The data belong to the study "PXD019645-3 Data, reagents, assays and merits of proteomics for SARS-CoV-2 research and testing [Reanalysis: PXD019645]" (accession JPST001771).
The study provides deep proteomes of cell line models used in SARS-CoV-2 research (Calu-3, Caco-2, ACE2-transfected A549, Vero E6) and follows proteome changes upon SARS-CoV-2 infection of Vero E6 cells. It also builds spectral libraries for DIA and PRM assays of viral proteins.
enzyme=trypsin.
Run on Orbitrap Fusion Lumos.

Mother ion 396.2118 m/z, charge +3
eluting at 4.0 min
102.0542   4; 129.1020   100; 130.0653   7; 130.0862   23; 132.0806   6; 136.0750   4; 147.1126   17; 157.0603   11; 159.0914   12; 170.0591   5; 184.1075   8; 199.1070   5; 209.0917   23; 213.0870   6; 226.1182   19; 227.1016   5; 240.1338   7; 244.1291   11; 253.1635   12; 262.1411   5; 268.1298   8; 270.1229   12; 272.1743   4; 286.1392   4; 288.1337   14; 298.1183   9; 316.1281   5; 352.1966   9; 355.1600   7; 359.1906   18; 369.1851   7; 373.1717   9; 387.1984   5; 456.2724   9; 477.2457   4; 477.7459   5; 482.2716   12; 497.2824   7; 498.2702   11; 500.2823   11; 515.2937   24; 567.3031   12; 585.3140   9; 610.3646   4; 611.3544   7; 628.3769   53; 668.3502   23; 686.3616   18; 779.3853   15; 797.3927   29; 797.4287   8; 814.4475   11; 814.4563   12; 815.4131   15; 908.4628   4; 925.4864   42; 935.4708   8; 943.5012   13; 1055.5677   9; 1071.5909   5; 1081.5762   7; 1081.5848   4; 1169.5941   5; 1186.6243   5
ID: DKEWIRPDK
Match confidence: 0.99
Mods: none
Formula: C53H83N15O16
Precursor mass error: -0.5 ppm
Intensity explained: 57%
Backbone bonds with an ion: 8 of 8
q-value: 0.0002
Fragment matches: E immonium 102.05; y1-H2O 129.10; y1-NH3 130.09; y1 147.11; W immonium 159.09; b2-H2O 226.12; b2-NH3 227.10; b2 244.13; y2 262.14; b3-H2O 355.16; y3 359.19; internal RPD 369.19; b3 373.17; internal WIR 456.27; internal IRPD 482.27; y4-H2O 497.28; y4-NH3 498.27; y4 515.29; internal EWIR 585.31; y5-H2O 610.36; y5-NH3 611.35; y5 628.38; y6-NH3 797.43; y6 814.46; b7-NH3 908.46; b7 925.49; y7 943.50; y8 1071.59; prec 1186.62